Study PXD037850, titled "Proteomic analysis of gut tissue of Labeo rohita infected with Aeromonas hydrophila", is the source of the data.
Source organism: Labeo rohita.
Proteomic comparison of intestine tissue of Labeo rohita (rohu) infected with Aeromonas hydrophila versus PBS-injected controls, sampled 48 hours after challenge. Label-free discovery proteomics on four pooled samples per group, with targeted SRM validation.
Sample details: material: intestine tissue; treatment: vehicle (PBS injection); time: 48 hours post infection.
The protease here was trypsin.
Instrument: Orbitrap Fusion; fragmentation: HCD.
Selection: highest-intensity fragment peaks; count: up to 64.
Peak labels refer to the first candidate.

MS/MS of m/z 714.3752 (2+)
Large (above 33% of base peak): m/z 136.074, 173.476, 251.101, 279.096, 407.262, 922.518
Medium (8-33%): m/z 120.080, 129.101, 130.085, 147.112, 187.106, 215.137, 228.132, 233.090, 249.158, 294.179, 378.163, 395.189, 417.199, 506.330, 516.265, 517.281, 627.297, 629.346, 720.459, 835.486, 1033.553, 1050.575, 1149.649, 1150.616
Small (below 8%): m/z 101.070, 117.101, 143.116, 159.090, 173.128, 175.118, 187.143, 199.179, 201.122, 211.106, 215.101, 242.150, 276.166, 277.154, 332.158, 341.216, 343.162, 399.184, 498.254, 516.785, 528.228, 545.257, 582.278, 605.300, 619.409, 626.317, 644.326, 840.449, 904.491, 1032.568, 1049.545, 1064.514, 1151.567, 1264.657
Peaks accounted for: y1 = 147.11; y2 = 294.18; y3 = 407.26; y4 = 506.33; y5 = 619.41; y6 = 720.46; y7 = 835.49; y8 = 922.52; y9 = 1050.58; y10 = 1149.65; b2 = 279.10; b3 = 378.16; y1-H2O = 129.10; y1-NH3 = 130.09; y2-H2O = 276.17; y2-NH3 = 277.15; y9-H2O = 1032.57; y9-NH3 = 1033.55; y9-H2O²⁺ = 516.79; y9-NH3²⁺ = 517.28; a2 = 251.10; int DV-CO = 187.11; int TL-CO = 187.14; int DV = 215.10; int TL = 215.14; int VQ = 228.13; int DVQ = 343.16; imm(Q) = 101.07; imm(F) = 120.08; imm(Y) = 136.07
Peptide: YDVQSDTLVLFK 0.99
PTMs: none | Elemental formula: C66H102N14O21 | Mass error: +1.0 ppm | Bond coverage: 10 of 11 | From protein: Protein disulfide-isomerase (H4Q32_005533, A0ABQ8N100) | Location: 236-247 | Taxon: Labeo rohita | Measured neutral mass: 1426.736 Da | Order not fixed by the main ion series: Y1-D2